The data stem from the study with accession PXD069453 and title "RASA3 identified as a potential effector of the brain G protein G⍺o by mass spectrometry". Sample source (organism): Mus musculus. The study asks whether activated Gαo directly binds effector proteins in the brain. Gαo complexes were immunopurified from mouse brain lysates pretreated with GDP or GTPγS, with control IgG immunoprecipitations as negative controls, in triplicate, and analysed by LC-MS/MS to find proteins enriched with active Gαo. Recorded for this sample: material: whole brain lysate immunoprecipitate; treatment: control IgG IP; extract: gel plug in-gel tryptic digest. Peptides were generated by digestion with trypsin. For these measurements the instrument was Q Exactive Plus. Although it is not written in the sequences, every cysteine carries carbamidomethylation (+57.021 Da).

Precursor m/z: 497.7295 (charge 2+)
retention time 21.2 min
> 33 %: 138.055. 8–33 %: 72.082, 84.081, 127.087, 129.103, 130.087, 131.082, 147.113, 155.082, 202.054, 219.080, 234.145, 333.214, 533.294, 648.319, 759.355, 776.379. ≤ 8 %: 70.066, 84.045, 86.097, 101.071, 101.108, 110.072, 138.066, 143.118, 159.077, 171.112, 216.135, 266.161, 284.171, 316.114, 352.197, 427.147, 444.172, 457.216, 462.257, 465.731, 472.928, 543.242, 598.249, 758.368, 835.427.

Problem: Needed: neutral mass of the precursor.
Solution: 993.444 Da, obtained as 2 × (m/z − 1.00728).

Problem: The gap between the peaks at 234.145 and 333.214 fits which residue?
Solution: The residue mass of valine (V) is 99.068, which matches the gap of 99.069.

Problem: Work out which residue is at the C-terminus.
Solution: Lysine, i.e. K.

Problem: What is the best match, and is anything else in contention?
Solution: {"AM(+15.99)QDAEVSK": "99%"}

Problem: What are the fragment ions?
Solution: {"imm V": 72.082, "imm E-H2O": 84.045, "imm K-NH3": 84.081, "imm Q": 101.071, "imm K": 101.108, "y1-H2O": 129.103, "y1-NH3": 130.087, "y1": 147.113, "b2-CH4SO": 155.082, "y2-H2O": 216.135, "b2": 219.080, "y2": 234.145, "internal DAE": 316.114, "y3": 333.214, "internal QDAE": 444.172, "y4": 462.257, "precursor-CH4SO++": 465.731, "y5": 533.294, "b6-CH4SO": 598.249, "y6": 648.319, "y7-H2O": 758.368, "y7-NH3": 759.355, "y7": 776.379}

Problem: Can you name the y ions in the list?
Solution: y1, y2, y3, y4, y5, y6 and y7.

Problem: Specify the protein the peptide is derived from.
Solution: Stress-70 protein, mitochondrial (Hspa9, P38647), residues 369 to 377.

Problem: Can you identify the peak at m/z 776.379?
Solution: That's y7 at m/z 776.379, in other words the last 7 residues (QDAEVSK), charge 1+.

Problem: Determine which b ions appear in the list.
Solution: b2.